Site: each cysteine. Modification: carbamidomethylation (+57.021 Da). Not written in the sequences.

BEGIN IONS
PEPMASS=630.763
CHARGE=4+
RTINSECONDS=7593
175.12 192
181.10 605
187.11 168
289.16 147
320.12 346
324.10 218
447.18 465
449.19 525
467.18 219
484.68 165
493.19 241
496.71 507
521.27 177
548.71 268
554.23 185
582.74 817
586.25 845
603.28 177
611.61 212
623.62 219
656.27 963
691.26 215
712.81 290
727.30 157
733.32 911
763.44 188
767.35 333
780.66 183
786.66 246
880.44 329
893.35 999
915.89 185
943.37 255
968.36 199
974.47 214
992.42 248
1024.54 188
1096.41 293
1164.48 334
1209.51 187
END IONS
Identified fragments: y1 = 175.12, y2 = 289.16, int. FGD = 320.12, b2 = 324.10, y6++ = 447.18, y3 = 449.19, b7++ = 484.68, y7++ = 496.71, b8++ = 548.71, y8++ = 554.23, y9++ = 582.74, y4 = 586.25, y10++ = 656.27, b5 = 691.26, y11++ = 712.81, y5 = 733.32, y6 = 893.35, b7 = 968.36, y7 = 992.42, b8 = 1096.41, y9 = 1164.48, b9 = 1209.51
Top hit: YCETHYNQLFGDVCFHCNR, very strong
Mods: only the fixed ones | Calculated monoisotopic mass: 2519.0205 Da | From protein: LIM and senescent cell antigen-like-containing domain protein 1 (LIMS1, P48059) | Location: 239-257 | Species: Homo sapiens | Residues whose order the peaks leave open: Y1-C2, E3-H5, Y6-N7

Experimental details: Source species: Homo sapiens. Sample details: material: peripheral blood mononuclear cell nuclear extract; treatment: none (nuclear proteome); extract: nuclear extract, FASP digest; method: label-free, SAX fractionation; fraction: SAX pH 5. Fragmentation: HCD.